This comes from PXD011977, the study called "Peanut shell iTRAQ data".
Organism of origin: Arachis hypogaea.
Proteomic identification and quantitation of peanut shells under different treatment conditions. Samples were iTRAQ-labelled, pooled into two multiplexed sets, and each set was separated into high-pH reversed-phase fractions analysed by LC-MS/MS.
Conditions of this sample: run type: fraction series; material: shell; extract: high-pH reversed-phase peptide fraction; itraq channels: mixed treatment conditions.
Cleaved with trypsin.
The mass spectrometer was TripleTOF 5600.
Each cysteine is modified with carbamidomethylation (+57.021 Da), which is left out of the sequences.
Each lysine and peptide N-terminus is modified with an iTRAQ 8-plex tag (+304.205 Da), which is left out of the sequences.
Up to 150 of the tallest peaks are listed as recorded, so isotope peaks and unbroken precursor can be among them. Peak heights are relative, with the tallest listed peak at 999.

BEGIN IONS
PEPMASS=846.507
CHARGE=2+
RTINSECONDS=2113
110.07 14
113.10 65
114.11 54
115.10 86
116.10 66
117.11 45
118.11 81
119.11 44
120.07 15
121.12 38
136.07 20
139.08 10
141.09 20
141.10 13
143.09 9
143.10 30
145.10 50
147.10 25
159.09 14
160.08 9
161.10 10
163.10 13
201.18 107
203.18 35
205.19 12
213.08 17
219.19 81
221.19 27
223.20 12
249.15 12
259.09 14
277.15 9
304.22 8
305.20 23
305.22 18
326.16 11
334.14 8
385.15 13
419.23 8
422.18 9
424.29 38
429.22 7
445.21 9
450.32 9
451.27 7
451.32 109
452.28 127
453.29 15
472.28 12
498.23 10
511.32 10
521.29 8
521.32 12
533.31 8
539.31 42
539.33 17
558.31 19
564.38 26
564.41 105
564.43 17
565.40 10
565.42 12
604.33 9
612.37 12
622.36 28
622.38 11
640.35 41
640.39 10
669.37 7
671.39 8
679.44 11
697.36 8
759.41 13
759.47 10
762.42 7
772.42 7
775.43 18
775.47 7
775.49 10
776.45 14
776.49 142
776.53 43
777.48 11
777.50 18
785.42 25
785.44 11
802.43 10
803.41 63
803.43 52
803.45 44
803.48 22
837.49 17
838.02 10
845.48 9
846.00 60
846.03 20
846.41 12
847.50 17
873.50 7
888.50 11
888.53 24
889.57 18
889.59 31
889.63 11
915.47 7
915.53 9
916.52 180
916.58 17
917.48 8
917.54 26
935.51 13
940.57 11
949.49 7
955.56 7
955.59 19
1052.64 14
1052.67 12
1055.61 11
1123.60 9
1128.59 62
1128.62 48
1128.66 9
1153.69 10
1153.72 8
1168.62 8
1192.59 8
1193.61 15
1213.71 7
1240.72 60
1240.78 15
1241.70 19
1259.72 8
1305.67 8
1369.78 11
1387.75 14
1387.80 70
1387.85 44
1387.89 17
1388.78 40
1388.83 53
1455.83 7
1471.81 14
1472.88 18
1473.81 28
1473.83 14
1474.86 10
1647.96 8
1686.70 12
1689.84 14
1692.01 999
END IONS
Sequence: FSTYLPDIK
How sure: tentative
Close rivals: FSTYLPDLK [tentative]
The sequence fits with Ile and with Leu.
Observed mass: 1690.999 Da
Annotation for the leading candidate: 916.52 is b5+ | 776.49 is y4+ | 452.28 is b1+ | 451.32 is y1+ | 564.41 is y2+ | 115.10 is reporter ion | 118.11 is reporter ion | 116.10 is reporter ion | 113.10 is reporter ion | 1128.59 is b7+ | 1240.72 is y8+ | 114.11 is reporter ion | 803.43 is b4+ | 117.11 is reporter ion | 119.11 is reporter ion | 539.31 is b2+ | 640.35 is b3+ | 121.12 is reporter ion | 424.29 is a1+ | 622.36 is b3-H2O+ | 785.42 is b4-H2O+ | 1241.70 is b8+ | 305.22 is cleaved tag | 777.50 is y4+ 13C | 889.57 is y5+ | 837.49 is prec-H2O++ | 453.29 is b1+ 13C | 1052.64 is y6+ | 612.37 is a3+ | 565.42 is y2+ 13C | 521.32 is b2-H2O+ | 679.44 is y3+ | 759.47 is y4-NH3+ | 1153.69 is y7+ | 511.32 is a2+